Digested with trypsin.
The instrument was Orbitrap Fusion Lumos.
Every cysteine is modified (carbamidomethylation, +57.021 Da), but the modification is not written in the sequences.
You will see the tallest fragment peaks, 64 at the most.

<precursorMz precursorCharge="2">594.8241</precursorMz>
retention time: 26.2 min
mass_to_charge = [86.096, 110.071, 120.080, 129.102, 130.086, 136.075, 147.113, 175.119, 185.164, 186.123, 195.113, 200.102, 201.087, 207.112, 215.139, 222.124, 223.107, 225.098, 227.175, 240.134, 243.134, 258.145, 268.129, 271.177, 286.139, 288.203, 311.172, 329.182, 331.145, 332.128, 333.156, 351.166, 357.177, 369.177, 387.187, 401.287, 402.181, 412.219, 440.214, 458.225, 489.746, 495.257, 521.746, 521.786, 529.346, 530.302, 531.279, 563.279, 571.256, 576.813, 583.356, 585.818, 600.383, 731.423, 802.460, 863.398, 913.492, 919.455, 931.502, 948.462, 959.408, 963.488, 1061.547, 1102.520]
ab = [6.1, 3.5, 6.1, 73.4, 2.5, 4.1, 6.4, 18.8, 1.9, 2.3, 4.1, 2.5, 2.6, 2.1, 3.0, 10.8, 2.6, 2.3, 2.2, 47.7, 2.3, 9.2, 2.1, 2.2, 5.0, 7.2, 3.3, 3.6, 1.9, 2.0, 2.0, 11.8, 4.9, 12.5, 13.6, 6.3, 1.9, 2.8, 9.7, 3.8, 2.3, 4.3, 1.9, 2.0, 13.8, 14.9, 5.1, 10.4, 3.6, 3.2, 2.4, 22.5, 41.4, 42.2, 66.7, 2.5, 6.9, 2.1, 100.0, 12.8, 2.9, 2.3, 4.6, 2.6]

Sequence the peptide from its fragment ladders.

Converting the precursor at m/z 594.8241 (2+) to neutral mass gives 1187.634 Da.

Beginning at water plus a proton (19.018), read the y ions from the C-terminus:
y1 175.119: +156.101 = R
y2 288.203: +113.084 = L/I
y3 401.287: +113.084 = L/I
y4 529.346: +128.059 = Q
y5 600.383: +71.037 = A
y6 731.423: +131.040 = M
y7 802.460: +71.037 = A
y8 931.502: +129.042 = E
From the last y ion up to MH+: 257.14 = a mass that would fit E + K, or R + T

b-ion ladder, read starting at the N-terminus, from a single proton (1.007):
b2 258.145: +257.138 = a mass that would fit E + K, or R + T
b3 387.187: +129.042 = E
b4 458.225: +71.038 = A

Together the steps give [gap 257.138]EAMAQLLR, with each open stretch written as its mass. L = Leu or Ile.

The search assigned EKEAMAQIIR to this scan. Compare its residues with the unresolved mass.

EK accounts for the 257.138 gap (calc. 257.138).
Whole peptide: calculated 1187.633 Da, measured 1187.634.

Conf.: near certain
Ions assigned: 175.119 = y1 | 288.203 = y2 | 401.287 = y3 | 529.346 = y4 | 600.383 = y5 | 731.423 = y6 | 802.460 = y7 | 931.502 = y8 | 530.302 = y9^2 | 258.145 = b2 | 387.187 = b3 | 458.225 = b4 | 271.177 = y2-17 | 583.356 = y5-17 | 913.492 = y8-18 | 521.786 = y9-17^2 | 240.134 = b2-18 | 369.177 = b3-18 | 440.214 = b4-18 | 571.256 = b5-18 | 585.818 = precursor-18^2 | 200.102 = internal AQ | 201.087 = internal EA | 227.175 = internal II | 311.172 = internal KEA-18 | 329.182 = internal KEA | 331.145 = internal MAQ | 332.128 = internal EAM | 402.181 = internal AMAQ | 86.096 = L/I immonium